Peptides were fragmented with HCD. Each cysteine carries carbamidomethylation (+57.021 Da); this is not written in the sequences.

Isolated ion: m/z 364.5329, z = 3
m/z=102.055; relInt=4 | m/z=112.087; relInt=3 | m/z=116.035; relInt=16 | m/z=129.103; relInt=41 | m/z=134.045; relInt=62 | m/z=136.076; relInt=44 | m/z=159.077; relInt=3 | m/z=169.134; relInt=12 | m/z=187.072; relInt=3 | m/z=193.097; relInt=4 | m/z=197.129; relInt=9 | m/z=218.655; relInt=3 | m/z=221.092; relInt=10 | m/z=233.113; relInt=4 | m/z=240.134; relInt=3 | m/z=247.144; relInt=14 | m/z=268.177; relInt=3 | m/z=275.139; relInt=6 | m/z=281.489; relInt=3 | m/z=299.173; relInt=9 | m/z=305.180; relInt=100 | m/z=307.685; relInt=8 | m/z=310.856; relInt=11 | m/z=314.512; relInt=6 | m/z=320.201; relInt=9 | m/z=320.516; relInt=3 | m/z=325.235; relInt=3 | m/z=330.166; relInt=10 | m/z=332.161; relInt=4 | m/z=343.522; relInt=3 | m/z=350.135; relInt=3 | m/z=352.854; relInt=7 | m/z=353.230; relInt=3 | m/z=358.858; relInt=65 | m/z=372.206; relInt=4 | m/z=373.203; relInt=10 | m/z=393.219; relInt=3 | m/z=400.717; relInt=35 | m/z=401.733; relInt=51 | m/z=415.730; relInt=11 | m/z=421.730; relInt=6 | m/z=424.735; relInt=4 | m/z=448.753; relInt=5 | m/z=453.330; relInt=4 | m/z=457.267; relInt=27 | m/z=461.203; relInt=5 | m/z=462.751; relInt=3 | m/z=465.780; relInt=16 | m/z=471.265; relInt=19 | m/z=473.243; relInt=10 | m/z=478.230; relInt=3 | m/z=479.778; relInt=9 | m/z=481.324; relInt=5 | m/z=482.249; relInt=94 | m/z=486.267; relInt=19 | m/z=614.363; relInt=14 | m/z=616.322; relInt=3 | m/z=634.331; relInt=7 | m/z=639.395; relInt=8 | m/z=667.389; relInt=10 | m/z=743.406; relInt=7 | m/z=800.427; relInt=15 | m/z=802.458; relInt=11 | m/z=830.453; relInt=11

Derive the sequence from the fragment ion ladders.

The neutral mass calculated from the precursor m/z 364.5329 and charge 3+ is 1090.577 Da.

y series, C-terminal end first, starting from the mass of water plus a proton (19.018):
y1 134.045: +115.027 = D
y2 233.113: +99.068 = V
y3 330.166: +97.053 = P
y4 486.267: +156.101 = R
y5 614.363: +128.096 = K
y6 743.406: +129.043 = E
y7 800.427: +57.021 = G
From the final y ion to the whole peptide (MH+): 291.16 = maybe K + Y; order not shown

These singly charged ions give only part of the sequence: {291.16}GEKRPVD.

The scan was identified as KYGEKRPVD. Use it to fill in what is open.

- KY: calculated 291.158, observed 291.16
Peptide mass: 1090.577 Da (calculated).

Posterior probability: 99%
Assignments: 102.06 [immonium E] | 112.09 [immonium R-NH3] | 116.04 [y1-H2O] | 134.05 [y1] | 136.08 [immonium Y] | 159.08 [internal GE-CO] | 169.13 [internal PV-CO] | 187.07 [internal GE] | 193.10 [internal YG-CO] | 197.13 [internal PV] | 221.09 [internal YG] | 233.11 [y2] | 275.14 [b2-NH3] | 299.17 [y5-NH3++] | 307.69 [y5++] | 330.17 [y3] | 332.16 [b3-NH3] | 350.14 [internal YGE] | 353.23 [internal RPV] | 358.86 [prec-NH3+++] | 372.21 [y6++] | 373.20 [b6-NH3++] | 400.72 [y7++] | 421.73 [b7-NH3++] | 461.20 [b4-NH3] | 471.27 [b8-NH3++] | 473.24 [y8-H2O++] | 478.23 [b4] | 479.78 [b8++] | 481.32 [internal KRPV] | 482.25 [y8++] | 486.27 [y4] | 614.36 [y5] | 743.41 [y6] | 800.43 [y7]